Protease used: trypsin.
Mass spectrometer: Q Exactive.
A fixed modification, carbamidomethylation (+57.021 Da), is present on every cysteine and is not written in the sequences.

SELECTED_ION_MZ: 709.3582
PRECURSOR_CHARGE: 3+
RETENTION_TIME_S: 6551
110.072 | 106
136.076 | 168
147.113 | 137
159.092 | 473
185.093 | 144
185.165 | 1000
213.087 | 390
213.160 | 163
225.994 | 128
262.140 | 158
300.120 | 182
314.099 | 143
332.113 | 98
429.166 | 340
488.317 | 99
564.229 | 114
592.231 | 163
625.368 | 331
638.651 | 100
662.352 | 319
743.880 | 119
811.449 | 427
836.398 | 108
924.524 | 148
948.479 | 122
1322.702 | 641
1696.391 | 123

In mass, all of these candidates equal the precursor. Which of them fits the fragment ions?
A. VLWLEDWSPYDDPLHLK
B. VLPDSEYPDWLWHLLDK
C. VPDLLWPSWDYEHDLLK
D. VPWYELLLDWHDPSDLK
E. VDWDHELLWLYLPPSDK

Choose B, VLPDSEYPDWLWHLLDK. Matching b and y ions: 2 for A, 8 for B, 3 for C, 1 for D and 2 for E.

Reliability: secure, 99%
Peak labels:
185.165 a2
1322.702 y10
159.092 Imm-W
811.449 y6
213.087 PD internal
429.166 PDSE internal
625.368 y5
300.120 PDS internal
136.076 Imm-Y
592.231 PDSEY internal
213.160 b2
262.140 y2
924.524 y7
185.093 PD-CO internal
314.099 DSE-H2O internal
147.113 y1
110.072 Imm-H
488.317 y4
332.113 DSE internal